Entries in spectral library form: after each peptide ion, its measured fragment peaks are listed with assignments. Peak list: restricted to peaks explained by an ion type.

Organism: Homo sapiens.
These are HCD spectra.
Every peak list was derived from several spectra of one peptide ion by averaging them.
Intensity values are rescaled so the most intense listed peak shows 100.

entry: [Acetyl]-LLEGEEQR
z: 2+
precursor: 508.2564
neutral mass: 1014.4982
Peak      Ion m/z   rel. int. Ion
=======================================
1         128.107   59        a1
2         175.119   5         y1
3         215.139   2         LE-CO internal
4         241.191   46        a2
5         243.134   2         LE internal
6         251.176   4         b2-H2O
7         269.186   12        b2
8         286.151   2         y2-NH3
9         303.178   11        y2
10        398.229   2         b3
11        432.220   6         y3
12        561.263   3         y4
13        618.284   48        y5
14        729.317   13        y6-H2O
15        747.327   100       y6
16        860.411   23        y7
Probability: 99%

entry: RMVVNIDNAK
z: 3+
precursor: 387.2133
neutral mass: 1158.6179
Peak      Ion m/z   rel. int. Ion
=======================================
1         129.102   21        y1-H2O
2         130.086   7         y1-NH3
3         147.113   19        y1
4         186.124   10        VN-CO internal
5         200.140   26        y2-H2O
6         201.124   4         y2-NH3
7         214.119   35        VN internal
8         218.150   26        y2
9         228.135   13        NI internal
10        229.119   5         ID internal
11        230.077   14        DN internal
12        301.115   9         DNA internal
13        315.167   16        y3-NH3
14        332.193   55        y3
15        343.162   23        NID internal
16        414.199   7         IDNA internal
17        429.210   5         y4-H2O
18        430.193   17        y4-NH3
19        447.220   81        y4
20        457.205   10        NIDN internal
21        560.305   79        y5
22        657.321   70        y6-NH3
23        674.348   100       y6
Probability: 99%

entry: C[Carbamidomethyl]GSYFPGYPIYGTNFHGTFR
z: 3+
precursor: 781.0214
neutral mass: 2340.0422
Peak      Ion m/z   rel. int. Ion
=======================================
1         120.081   20        immonium F
2         133.043   13        a1
3         136.076   64        immonium Y
4         155.082   37        PG internal
5         175.120   12        y1
6         183.150   39        PI-CO internal
7         211.145   19        PI internal
8         218.060   29        b2
9         287.082   48        b3-H2O
10        302.150   10        FPG internal
11        305.092   84        b3
12        318.146   52        PGY internal
13        374.208   11        YPI internal
14        415.198   15        PGYP internal
15        440.160   18        a4
16        450.145   26        b4-H2O
17        465.214   8         YFPG internal
18        468.156   15        b4
19        480.258   23        y4
20        528.282   16        PGYPI internal
21        587.230   15        a5
22        597.216   7         b5-H2O
23        600.284   24        y10++
24        615.226   8         b5
25        617.317   23        y5
26        691.346   6         PGYPIY internal
27        696.845   11        y12-NH3++
28        705.353   69        y12++
29        705.855   100       y12++ 13C
30        764.388   13        y6
31        786.885   10        y13++
32        855.416   9         y15-NH3++
33        863.923   45        y15++
34        864.424   80        y15++ 13C
35        878.425   13        y7
36        932.358   9         b8
37        937.456   6         y16++
38        979.478   13        y8
39        1036.498  51        y9
40        1199.563  54        y10
41        1200.565  56        y10 13C
42        1312.645  10        y11
43        1313.651  12        y11 13C
44        1409.701  32        y12
45        1410.704  41        y12 13C
Probability: 99%

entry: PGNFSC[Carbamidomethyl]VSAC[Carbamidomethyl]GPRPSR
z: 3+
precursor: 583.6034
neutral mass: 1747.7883
Peak      Ion m/z   rel. int. Ion
=======================================
1         120.081   6         immonium F
2         127.087   7         a2
3         133.043   2         immonium C(cam)
4         155.082   22        b2
5         172.072   2         GN internal
6         175.120   6         y1
7         234.125   12        NF-CO internal
8         235.109   4         FS internal
9         241.130   3         a3
10        248.070   3         SC[Carbamidomethyl] internal
11        262.120   4         NF internal
12        269.125   39        b3
13        319.141   2         GNF internal
14        347.139   2         SC[Carbamidomethyl]V internal
15        359.205   8         y3
16        388.199   16        a4
17        399.168   3         b4-NH3
18        416.195   7         b4
19        450.729   3         y8++
20        494.245   22        y9++
21        503.225   2         b5
22        543.779   20        y10++
23        577.603   4         precursor-H2O+++
24        577.931   24        precursor-NH3+++
25        595.331   2         y5-NH3
26        615.284   2         y11-NH3++
27        623.795   43        y11++
28        652.356   5         y6-NH3
29        658.306   7         y12-H2O++
30        667.311   100       y12++
31        731.839   4         y13-H2O++
32        732.331   3         y13-NH3++
33        740.845   45        y13++
34        788.860   3         y14-H2O++
35        789.354   6         y14-NH3++
36        797.867   36        y14++
37        812.385   5         y7-NH3
38        817.374   4         y15-H2O++
39        817.867   15        y15-NH3++
40        826.378   89        y15++
41        883.423   3         y8-NH3
42        970.456   8         y9-NH3
43        1069.518  2         y10-NH3
Probability: 99%

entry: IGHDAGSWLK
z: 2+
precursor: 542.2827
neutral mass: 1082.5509
Peak      Ion m/z   rel. int. Ion
=======================================
1         110.072   30        immonium H
2         129.103   19        y1-H2O
3         130.087   19        y1-NH3
4         143.118   6         a2
5         147.113   37        y1
6         159.092   9         immonium W
7         167.092   3         GH-CO internal
8         171.113   4         b2
9         195.088   13        GH internal
10        253.094   11        HD internal
11        260.197   16        y2
12        290.162   3         b3-H2O
13        308.172   21        b3
14        310.116   7         GHD internal
15        381.152   5         GHDA internal
16        423.200   11        b4
17        446.278   5         y3
18        457.231   100       y8++
19        476.735   3         y9-H2O++
20        485.742   70        y9++
21        494.237   6         b5
22        533.276   10        precursor-H2O++
23        590.331   12        y5
24        620.280   5         b7-H2O
25        638.291   10        b7
26        661.369   28        y6
27        776.396   58        y7
28        796.377   7         a8
29        806.361   11        b8-H2O
30        824.370   25        b8
31        913.456   7         y8
32        919.445   5         b9-H2O
33        937.454   8         b9
34        970.476   12        y9
Probability: 99%